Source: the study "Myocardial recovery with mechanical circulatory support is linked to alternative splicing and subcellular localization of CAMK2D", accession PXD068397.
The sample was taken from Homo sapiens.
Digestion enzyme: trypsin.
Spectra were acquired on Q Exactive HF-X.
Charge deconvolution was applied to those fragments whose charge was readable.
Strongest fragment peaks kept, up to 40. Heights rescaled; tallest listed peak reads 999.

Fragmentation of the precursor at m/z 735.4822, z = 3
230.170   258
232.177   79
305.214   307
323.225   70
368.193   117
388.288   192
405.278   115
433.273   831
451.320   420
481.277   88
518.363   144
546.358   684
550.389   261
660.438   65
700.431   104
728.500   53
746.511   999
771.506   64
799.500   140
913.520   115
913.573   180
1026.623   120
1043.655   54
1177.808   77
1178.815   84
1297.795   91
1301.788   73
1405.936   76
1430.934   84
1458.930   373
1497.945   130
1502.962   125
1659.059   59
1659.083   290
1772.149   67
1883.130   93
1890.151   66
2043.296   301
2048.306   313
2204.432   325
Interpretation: [TMTpro]-QLPGVNIK[TMTpro]PVVK[TMTpro]
Confidence: almost certain, 99%
Calculated monoisotopic mass: 2203.4238 Da
Mass error: +0.4 ppm
Backbone bonds with an ion: 8 of 11
From protein: Dysferlin (DYSF, O75923)
Taxon: Homo sapiens
Observed mass: 2203.425 Da
Stretches of unproven order: P3-G4, N6-I7, P9-V10
Marked peaks:
ion	m/z
intact tag	305.214
internal PGVN	368.193
a1	405.278
b1	433.273
y1	451.320
internal PGVNI	481.277
a2	518.363
b2	546.358
y2	550.389
internal NIK[TMTpro]	660.438
b4	700.431
y4-18	728.500
y4	746.511
a5	771.506
b5	799.500
internal PGVNIK[TMTpro]	913.573
b7	1026.623
y5	1178.815
y7	1405.936
a8	1430.934
b8	1458.930
y10	1659.083
precursor	2204.432